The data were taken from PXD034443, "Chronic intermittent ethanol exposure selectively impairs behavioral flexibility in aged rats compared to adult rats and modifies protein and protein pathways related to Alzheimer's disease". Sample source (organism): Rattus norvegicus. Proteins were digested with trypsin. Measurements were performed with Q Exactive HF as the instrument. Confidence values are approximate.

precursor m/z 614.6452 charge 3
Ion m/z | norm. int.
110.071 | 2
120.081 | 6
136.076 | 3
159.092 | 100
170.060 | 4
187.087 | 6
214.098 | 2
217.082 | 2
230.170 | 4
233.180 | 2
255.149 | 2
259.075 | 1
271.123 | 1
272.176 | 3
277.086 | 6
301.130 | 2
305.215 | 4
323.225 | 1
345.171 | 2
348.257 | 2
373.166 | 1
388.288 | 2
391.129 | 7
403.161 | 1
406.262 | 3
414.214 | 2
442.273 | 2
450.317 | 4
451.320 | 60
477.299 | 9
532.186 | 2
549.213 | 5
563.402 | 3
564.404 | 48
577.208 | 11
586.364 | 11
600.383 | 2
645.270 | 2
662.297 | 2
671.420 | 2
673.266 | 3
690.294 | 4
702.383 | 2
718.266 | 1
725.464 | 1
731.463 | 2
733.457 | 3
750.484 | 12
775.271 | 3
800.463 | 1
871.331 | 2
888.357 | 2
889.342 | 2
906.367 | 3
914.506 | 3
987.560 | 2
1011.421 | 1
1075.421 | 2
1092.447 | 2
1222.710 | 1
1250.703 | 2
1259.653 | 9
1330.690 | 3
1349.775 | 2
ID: M(+15.99)ENWLSEWWLK(+304.21) (confidence 0.99)
Monoisotopic mass: 1840.9143 Da
From protein: Carnitine O-acetyltransferase (Crat, Q704S8)
Location: 94-104
Observed mass: 1840.914 Da
Order not fixed by the main ion series: M1-E2, S6-E7
Annotation: 451.320: y(1); 564.404: y(2); 750.484: y(3); 277.086: b(2); 391.129: b(3); 577.208: b(4); 690.294: b(5); 906.367: b(7); 1092.447: b(8); 733.457: y(3)-17; 259.075: b(2)-18; 673.266: b(5)-17; 888.357: b(7)-18; 889.342: b(7)-17; 1075.421: b(8)-17; 549.213: a(4); 662.297: a(5); 217.082: int SE; 301.130: int NW; 345.171: int WW-28; 373.166: int WW; 403.161: int SEW; 414.214: int NWL; 159.092: W immonium; 305.215: whole tag